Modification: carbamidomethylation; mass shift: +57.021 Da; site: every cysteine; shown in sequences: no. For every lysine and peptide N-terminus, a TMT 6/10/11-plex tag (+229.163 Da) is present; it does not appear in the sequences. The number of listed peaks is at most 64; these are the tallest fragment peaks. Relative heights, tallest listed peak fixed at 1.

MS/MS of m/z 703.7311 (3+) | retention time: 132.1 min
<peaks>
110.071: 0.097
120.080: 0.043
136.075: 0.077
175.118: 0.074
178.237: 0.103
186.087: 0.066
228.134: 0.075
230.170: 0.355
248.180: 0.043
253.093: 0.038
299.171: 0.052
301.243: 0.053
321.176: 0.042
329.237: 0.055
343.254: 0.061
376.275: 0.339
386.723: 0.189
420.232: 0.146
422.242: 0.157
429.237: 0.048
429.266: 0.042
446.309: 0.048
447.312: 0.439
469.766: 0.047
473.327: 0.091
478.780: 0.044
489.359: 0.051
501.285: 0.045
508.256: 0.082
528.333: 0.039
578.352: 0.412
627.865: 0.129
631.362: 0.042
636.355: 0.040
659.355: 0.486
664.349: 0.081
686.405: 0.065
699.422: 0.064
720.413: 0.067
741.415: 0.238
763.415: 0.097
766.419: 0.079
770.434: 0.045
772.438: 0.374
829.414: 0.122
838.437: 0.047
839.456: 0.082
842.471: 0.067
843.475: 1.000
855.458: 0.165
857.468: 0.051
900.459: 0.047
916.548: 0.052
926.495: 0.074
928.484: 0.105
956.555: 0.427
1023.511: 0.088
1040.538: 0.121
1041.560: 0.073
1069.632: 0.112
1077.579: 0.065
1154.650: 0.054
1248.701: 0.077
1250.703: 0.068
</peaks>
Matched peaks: 376.275 [y1+ +K]; 447.312 [y2+ +A]; 578.352 [y3+ +M]; 741.415 [y4+ +Y]; 855.458 [y5+ +N]; 926.495 [y6+ +A]; 1040.538 [y7+ +N]; 429.266 [b2+ +QA]; 659.355 [b4+ +TE]; 772.438 [b5+ +I]; 843.475 [b6+ +A]; 956.555 [b7+ +I]; 838.437 [y5-NH3+]; 1023.511 [y7-NH3+]; 631.362 [a4+]; 186.087 [int NA]; 228.134 [int LN]; 299.171 [int LNA]; 136.075 [imm Y]; 230.170 [intact tag]
Peptide candidates:
1) QATEIAILNANYMAK (confidence 0.99)
Modifications: only the fixed ones
Precursor mass error: +0.4 ppm
Explained intensity: 60%
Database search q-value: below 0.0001
Source protein: Glycine cleavage system P protein (GLDC, A0ABI7X759)
Location: 827-841
Protein's organism: Felis catus
Neutral mass: 2108.171 Da
Order taken from the database: Q1-A2, T3-E4

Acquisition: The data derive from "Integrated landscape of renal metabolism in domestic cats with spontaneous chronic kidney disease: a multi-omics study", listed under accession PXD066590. The sample comes from Felis catus. For digestion, trypsin was used. Instrument = Orbitrap Fusion Lumos.